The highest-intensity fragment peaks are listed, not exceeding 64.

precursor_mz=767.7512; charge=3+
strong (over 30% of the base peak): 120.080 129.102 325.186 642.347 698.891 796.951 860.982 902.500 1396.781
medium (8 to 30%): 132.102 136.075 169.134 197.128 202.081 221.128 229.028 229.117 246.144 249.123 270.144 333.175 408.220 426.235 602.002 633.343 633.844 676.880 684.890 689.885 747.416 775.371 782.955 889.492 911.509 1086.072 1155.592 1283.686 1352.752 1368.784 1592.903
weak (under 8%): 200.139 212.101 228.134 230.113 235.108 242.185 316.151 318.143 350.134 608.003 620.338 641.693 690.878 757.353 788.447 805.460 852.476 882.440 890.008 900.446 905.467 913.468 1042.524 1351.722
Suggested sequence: KLLEGEENRITIPVQTFSNL
Estimated probability: 99%
PTMs: none; Chemical formula: C102H169N27O33; Precursor error: -2.5 ppm; Bond coverage: 11 of 19; Source protein: Glial fibrillary acidic protein (GFAP, P14136); Species: Homo sapiens; Measured neutral mass: 2300.232 Da; Termini: one end was not made by the enzyme
Assignments: {"120.080": "Imm-F", "132.102": "y1+", "169.134": "b3-H2O++", "197.128": "int(PV)", "202.081": "int(SN)", "212.101": "int(QT-H2O)", "221.128": "int(TF-CO)", "228.134": "y2-H2O+", "229.117": "y2-NH3+", "230.113": "int(QT)", "235.108": "int(FS)", "242.185": "b2+", "246.144": "y2+", "249.123": "int(TF)", "316.151": "y3-NH3+", "325.186": "int(PVQ)", "333.175": "y3+", "426.235": "int(PVQT)", "633.343": "b11-H2O++", "633.844": "b11-NH3++", "642.347": "b11++", "689.885": "b12-H2O++", "698.891": "b12++", "747.416": "b13++", "788.447": "b14-NH3++", "796.951": "b14++", "852.476": "b15-NH3++", "860.982": "b15++", "902.500": "b16-H2O++", "905.467": "y8+", "911.509": "b16++", "913.468": "b8+", "1283.686": "b11+", "1368.784": "a12+", "1396.781": "b12+", "1592.903": "b14+"}

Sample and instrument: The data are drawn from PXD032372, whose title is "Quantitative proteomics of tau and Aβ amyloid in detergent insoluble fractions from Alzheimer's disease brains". The sample was prepared from Homo sapiens. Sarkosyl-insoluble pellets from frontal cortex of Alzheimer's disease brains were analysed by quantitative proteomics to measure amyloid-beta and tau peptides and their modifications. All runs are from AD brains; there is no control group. Sample conditions: material: frontal cortex; clinical group: Alzheimer's disease. The protease used was Lys-N. Spectra were recorded on Orbitrap Eclipse using HCD fragmentation.